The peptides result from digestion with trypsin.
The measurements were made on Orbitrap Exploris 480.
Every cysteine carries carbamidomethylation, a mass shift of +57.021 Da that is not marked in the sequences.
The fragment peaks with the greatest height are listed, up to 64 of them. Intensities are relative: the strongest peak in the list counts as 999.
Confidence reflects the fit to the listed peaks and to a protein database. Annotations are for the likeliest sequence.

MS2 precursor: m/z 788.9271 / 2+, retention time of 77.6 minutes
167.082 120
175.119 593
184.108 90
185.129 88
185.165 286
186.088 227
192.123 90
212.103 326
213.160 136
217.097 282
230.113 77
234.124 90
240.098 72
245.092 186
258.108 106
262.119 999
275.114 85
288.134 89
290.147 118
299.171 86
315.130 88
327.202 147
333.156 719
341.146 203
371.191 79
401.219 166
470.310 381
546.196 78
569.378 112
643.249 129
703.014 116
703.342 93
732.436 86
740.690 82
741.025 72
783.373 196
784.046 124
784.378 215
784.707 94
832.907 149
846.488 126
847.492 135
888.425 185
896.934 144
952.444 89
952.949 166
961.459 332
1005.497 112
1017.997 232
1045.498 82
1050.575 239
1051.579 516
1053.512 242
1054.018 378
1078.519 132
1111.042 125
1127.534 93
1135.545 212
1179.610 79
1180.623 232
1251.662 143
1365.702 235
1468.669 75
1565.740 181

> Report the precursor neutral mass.
Result 1575.840 Da; calc: (m/z − 1.00728) × 2.

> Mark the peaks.
175.12 [y1] | 185.17 [a2] | 213.16 [b2] | 327.20 [b3] | 470.31 [y4] | 569.38 [y5] | 732.44 [y6] | 846.49 [y7] | 847.49 [y7 isotope] | 1050.58 [y9] | 1179.61 [y10]

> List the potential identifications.
IVNAEGFNYVPVVR (99%)

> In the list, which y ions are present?
y1, y4, y5, y6, y7, y9 and y10.

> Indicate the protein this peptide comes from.
Chloride channel protein (CHLRE_09g404100v5, A0A2K3DCM1), residues 592 to 605.

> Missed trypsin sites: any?
The peptide contains none.